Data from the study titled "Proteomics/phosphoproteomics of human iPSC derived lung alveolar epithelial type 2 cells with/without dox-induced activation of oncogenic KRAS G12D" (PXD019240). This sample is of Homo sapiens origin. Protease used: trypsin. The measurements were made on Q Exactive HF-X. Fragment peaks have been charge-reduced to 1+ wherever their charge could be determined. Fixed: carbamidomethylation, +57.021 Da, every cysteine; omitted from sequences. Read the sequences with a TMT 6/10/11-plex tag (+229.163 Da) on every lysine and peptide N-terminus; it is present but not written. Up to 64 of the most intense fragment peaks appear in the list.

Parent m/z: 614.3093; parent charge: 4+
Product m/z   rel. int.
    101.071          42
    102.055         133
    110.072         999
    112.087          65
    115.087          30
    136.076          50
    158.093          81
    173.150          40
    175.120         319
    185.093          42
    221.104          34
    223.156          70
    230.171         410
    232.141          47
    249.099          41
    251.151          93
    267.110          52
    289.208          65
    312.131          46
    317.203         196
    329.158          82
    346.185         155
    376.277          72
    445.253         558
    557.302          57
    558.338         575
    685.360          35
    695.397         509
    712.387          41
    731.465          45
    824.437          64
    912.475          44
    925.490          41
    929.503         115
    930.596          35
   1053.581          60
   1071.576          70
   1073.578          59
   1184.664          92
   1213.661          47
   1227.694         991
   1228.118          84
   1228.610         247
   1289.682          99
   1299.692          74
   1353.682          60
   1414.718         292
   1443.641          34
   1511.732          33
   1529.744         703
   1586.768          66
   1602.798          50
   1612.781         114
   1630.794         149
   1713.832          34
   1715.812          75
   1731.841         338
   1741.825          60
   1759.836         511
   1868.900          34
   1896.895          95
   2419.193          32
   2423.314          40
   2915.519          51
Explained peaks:
  101.071 immonium Q
  102.055 immonium E
  110.072 immonium H
  112.087 immonium R-NH3
  158.093 y1-NH3
  175.120 y1
  185.093 int. PS
  223.156 int. HL-CO
  230.171 whole tag
  232.141 y2
  249.099 int. EH-H2O
  251.151 int. HL
  267.110 int. EH
  289.208 a1
  317.203 b1
  329.158 y3-NH3
  346.185 y3
  445.253 y4
  557.302 b9^2+
  558.338 y5
  695.397 y6
  824.437 y7
  912.475 b7-NH3
  925.490 y8
  929.503 b7
  1299.692 b11
  1414.718 b12
  1511.732 b13-H2O
  1529.744 b13
  1602.798 a14
  1612.781 b14-H2O
  1630.794 b14
  1731.841 a15
  1741.825 b15-H2O
  1759.836 b15
  1868.900 a16
  1896.895 b16
Peptide matches:
1) SPSGSQRPSVSDDTEHLVNGR, 0.99
Modified residues: only the fixed ones
Molecular formula: C97[13C]4H165N32[15N]O38
Precursor mass error: -0.7 ppm
Backbone bonds with an ion: 13 of 20
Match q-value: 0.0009
Order not fixed by the main ion series: P2-R7, P8-S9, V10-S11